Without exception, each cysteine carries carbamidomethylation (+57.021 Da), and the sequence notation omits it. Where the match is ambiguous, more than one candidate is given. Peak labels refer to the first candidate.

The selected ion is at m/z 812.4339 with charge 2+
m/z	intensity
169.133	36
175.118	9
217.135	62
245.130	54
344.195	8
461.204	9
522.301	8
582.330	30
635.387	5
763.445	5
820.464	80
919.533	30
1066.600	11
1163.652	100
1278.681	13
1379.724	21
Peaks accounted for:
* 1163.652 = y10
* 820.464 = y7
* 217.135 = a2
* 245.130 = b2
* 919.533 = y8
* 582.330 = y10(2+)
* 1379.724 = y12
* 1278.681 = y11
* 1066.600 = y9
* 461.204 = b4
* 175.118 = y1
* 344.195 = int. PFV
* 522.301 = y4
* 635.387 = y5
* 763.445 = y6
Top candidate: LMTDPFVGQLTFVR
Confidence: high
Precursor error: +2.6 ppm
Backbone bonds with an ion: 10 of 13
Order taken from the database: L1-M2, T11-V13

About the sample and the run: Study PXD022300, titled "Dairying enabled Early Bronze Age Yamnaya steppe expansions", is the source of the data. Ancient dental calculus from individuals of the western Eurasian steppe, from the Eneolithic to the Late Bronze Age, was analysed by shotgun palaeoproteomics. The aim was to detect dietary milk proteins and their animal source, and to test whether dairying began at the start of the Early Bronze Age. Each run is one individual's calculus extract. Sample conditions: organism: Homo sapiens; material: dental calculus (ancient). Enzyme: trypsin. What were the spectra measured on? Q Exactive HF.